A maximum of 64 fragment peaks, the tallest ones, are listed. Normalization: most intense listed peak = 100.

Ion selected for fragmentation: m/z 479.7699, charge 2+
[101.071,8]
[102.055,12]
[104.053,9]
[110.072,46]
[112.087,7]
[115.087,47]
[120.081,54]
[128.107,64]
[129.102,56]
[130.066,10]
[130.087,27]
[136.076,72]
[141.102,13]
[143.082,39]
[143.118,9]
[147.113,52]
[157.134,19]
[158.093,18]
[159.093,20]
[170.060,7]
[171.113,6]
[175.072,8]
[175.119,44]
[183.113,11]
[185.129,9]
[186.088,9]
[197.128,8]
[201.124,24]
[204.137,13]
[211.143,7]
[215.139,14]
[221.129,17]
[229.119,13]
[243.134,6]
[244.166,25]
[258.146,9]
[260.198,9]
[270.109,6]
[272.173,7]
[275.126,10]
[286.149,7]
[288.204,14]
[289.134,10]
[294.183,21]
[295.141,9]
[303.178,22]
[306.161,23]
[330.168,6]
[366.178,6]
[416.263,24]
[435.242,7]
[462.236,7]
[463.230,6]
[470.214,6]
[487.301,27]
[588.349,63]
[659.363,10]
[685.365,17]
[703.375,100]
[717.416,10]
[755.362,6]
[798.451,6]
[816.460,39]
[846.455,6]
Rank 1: AALDTALGAR
Confidence: 99%
Lower-ranked matches: -
PTMs: none
Monoisotopic mass: 957.5243 Da
Precursor mass error: +0.9 ppm
Intensity explained: 36%
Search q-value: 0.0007
Measured neutral mass: 957.525 Da
Residues the ladder does not order: G8-A9
Peak identities:
mz,ion
112.087,R-NH3 immonium
115.087,a2
143.082,b2
158.093,y1-NH3
175.119,y1
286.149,y3-NH3
303.178,y3
330.168,int(LDT)
416.263,y4
487.301,y5
588.349,y6
685.365,y7-H2O
703.375,y7
798.451,y8-H2O
816.460,y8

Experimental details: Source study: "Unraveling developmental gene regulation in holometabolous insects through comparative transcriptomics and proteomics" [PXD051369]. Sampled organism(s): Bombyx mori. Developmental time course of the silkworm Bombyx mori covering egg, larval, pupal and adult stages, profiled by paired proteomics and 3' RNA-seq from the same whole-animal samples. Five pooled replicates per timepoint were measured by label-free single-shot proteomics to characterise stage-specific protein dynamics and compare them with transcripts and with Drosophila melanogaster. Cleavage enzyme: trypsin. Acquired on Orbitrap Exploris 480 with HCD.